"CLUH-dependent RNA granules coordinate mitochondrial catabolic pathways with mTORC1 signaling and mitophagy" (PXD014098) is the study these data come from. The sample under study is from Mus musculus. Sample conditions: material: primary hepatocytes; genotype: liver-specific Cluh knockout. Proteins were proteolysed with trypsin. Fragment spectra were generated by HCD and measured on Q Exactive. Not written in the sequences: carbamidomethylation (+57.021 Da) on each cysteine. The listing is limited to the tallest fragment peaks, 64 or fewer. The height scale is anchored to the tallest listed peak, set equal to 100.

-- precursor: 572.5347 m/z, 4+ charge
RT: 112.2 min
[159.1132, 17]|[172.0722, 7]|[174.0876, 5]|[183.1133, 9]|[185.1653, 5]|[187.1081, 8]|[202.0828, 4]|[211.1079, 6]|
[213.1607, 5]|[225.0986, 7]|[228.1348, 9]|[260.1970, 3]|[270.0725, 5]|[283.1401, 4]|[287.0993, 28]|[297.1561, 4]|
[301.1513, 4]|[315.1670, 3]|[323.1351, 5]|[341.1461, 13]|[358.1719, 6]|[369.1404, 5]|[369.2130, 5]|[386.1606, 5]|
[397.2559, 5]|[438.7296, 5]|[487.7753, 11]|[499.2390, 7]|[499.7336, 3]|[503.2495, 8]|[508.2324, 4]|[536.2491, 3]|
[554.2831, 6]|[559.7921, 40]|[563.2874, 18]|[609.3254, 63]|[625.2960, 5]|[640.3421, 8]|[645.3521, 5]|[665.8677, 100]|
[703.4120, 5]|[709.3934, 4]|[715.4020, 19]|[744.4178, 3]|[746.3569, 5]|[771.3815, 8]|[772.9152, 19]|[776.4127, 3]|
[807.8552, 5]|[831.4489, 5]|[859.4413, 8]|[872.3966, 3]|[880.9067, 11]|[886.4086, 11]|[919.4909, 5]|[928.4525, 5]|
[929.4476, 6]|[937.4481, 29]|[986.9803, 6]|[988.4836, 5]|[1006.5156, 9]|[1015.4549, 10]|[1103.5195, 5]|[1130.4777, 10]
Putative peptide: INSVINRFNVDEDMNEHIK
Confidence: almost certain, 99%
Chemical formula: C97H155N29O33S | Theoretical neutral mass: 2286.1063 Da | Intensity explained: 21% | Bonds covered: 11 of 18 | Taxon: Mus musculus | Observed mass: 2286.110 Da | Order not shown by the fragments: I1-N2, N6-V10, N15-E16, I18-K19
Peak labels:
937.4481 y15++
880.9067 y14++
886.4086 y7
1130.4777 y9
1015.4549 y8
228.1348 b2
771.3815 y6
640.3421 y5
211.1079 b2-NH3
986.9803 y16++
625.2960 y15+++
397.2559 y3
301.1513 int NSV
297.1561 b3-H2O
283.1401 int NSV-H2O
508.2324 y8++
315.1670 b3
260.1970 y2